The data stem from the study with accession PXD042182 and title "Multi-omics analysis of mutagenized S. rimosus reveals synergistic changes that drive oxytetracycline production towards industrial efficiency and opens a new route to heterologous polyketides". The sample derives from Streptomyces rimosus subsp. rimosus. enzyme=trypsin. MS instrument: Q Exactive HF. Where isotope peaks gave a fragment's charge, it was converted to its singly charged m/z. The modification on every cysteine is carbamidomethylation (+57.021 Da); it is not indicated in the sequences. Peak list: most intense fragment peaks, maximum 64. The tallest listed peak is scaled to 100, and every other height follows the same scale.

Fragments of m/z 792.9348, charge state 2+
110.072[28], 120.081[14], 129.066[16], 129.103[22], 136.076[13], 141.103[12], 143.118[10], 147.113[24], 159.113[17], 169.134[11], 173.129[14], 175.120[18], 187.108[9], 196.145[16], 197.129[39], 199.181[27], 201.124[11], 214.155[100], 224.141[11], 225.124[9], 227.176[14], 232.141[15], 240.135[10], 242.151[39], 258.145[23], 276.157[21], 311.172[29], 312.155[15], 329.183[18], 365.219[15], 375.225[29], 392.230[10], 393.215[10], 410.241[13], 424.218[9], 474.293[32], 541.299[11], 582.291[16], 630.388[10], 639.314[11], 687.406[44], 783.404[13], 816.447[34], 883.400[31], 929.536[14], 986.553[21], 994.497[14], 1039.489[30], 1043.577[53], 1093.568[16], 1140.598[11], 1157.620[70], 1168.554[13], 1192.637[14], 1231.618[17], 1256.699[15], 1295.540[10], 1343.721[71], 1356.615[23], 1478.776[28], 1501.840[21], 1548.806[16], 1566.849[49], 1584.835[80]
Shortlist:
* QISVNGGLEGGVVVEK: 0.99
Chemical formula: C68H117N19O24
Monoisotopic mass: 1583.8519 Da
Error: +2.0 ppm
From protein: Chaperonin GroEL (groL1, A0ABY3Z162)
Protein positions: 450-465
Precursor neutral mass: 1583.855 Da
Order not fixed by the main ion series: Q1-I2, G11-V12
Peak identities: 214.155: a2; 1343.721: y14; 1157.620: y12; 1043.577: y11; 687.406: y7; 242.151: b2; 816.447: y8; 474.293: y4; 311.172: b3-H2O; 375.225: y3; 147.113: y1; 258.145: y2-H2O; 129.103: y1-H2O; 276.157: y2; 986.553: y10; 329.183: b3; 159.113: internal SV-CO; 582.291: b6-NH3; 1093.568: b12-H2O; 1256.699: y13; 312.155: b3-NH3; 173.129: internal IS-CO; 929.536: y9; 1192.637: b13-H2O; 994.497: b11-H2O; 410.241: b4-H2O; 201.124: internal IS; 1140.598: y12-NH3; 224.141: b2-H2O; 639.314: b7-NH3; 630.388: y6; 225.124: b2-NH3; 187.108: internal SV